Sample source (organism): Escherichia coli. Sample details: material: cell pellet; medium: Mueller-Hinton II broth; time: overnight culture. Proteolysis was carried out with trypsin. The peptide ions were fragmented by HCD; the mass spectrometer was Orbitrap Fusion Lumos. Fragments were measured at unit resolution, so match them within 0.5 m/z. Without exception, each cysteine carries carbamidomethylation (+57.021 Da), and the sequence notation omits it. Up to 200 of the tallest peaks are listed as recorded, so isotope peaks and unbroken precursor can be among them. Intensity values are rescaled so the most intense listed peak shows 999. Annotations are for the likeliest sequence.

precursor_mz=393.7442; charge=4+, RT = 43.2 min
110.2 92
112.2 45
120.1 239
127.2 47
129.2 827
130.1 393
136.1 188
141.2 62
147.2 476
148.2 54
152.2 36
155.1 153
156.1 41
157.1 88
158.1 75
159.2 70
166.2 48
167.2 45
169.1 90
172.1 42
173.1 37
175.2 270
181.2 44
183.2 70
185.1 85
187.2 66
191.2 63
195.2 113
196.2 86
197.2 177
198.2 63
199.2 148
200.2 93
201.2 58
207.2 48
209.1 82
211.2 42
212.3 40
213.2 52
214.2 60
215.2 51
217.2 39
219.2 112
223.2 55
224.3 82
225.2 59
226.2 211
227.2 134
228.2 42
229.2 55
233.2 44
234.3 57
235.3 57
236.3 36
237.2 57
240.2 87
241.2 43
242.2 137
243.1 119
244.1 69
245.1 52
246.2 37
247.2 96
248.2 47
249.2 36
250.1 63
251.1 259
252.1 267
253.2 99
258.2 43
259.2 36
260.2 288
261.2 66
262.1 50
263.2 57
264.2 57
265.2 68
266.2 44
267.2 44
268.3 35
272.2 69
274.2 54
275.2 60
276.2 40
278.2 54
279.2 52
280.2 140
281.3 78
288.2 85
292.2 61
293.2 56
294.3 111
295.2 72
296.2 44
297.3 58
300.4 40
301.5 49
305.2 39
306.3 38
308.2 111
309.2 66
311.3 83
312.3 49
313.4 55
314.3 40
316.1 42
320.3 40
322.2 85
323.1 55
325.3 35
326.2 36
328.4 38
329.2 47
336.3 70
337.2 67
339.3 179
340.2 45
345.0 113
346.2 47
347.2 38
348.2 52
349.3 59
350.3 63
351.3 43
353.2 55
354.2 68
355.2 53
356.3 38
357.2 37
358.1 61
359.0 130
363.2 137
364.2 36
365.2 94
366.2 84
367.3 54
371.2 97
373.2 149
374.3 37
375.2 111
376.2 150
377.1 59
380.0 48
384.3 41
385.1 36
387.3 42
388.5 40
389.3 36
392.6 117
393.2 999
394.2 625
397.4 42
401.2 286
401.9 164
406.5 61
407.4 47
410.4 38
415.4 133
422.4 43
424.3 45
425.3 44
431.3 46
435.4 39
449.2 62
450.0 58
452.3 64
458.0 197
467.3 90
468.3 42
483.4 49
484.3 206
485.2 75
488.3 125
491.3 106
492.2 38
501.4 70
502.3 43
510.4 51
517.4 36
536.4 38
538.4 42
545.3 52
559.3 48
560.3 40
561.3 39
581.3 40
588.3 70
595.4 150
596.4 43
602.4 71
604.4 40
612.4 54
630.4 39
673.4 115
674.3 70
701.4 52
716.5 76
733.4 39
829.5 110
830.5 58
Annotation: y1 +K (147.2) | y2 +L (260.2) | y3 +L (373.2) | y4 +Q (501.4) | y4^2+ (251.1) | b2 +KY (292.2) | b3 +A (363.2) | b4 +K (491.3) | b5 +P (588.3) | b7 +GA (716.5) | b7^2+ (359.0) | b8 +L (829.5) | b8^2+ (415.4) | y1-H2O (129.2) | immonium Y (136.1) | b3 isotope (364.2) | y3 isotope (374.3) | b4 isotope (492.2) | b8 isotope (830.5)
First choice: KYAKPGALLEQLLK
Estimated probability: 0.99
Mods: none | Molecular formula: C74H126N18O19 | Error: +1.9 ppm | Bonds covered: 10 of 13 | Observed mass: 1570.948 Da | Residues the ladder does not order: K1-Y2, G6-A7, L9-E10